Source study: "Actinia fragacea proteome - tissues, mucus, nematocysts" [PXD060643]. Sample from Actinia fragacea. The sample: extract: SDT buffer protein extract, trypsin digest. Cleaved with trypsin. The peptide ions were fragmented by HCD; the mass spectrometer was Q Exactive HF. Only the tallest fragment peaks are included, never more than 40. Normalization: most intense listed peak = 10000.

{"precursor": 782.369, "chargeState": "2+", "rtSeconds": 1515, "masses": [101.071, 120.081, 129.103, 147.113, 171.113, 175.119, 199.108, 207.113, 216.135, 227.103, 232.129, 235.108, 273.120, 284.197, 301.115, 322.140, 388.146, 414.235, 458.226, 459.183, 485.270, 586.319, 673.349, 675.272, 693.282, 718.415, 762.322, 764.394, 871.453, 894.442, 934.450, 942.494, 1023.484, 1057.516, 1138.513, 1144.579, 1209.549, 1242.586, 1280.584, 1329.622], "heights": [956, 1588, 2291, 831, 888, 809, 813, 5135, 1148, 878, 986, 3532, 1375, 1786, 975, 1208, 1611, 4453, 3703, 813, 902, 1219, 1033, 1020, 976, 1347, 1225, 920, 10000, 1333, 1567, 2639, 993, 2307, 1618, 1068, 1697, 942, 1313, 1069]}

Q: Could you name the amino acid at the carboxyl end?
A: Residue: valine (V).

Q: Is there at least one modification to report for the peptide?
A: No, none to report.

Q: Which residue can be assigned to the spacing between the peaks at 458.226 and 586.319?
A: The gap equals 128.093 and corresponds to lysine (K), which has a residue mass of 128.095.

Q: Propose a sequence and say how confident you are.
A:
1) SFSGQDAPTSKPENV (99%)

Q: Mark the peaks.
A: y2 232.129 | y4 458.226 | y5 586.319 | y6 673.349 | y8 871.453 | y9 942.494 | y10 1057.516 | y12 1242.586 | y13 1329.622 | b2 235.108 | b3 322.140 | b7 693.282 | b7-H2O 675.272 | a2 207.113 | internal PT-CO 171.113 | internal PT 199.108 | internal SK 216.135 | internal PE 227.103 | internal SGQ 273.120 | internal GQD 301.115 | internal SGQD 388.146 | internal PTSK 414.235 | imm Q 101.071 | imm F 120.081

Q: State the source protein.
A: Fibronectin type III domain-containing protein-like (LOC116286544, A0A6P8GZP3, Actinia tenebrosa), residues 829 to 843.

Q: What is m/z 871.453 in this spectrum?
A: Assignment for m/z 871.453: y8, i.e. the last 8 residues (PTSKPENV), charge 1+.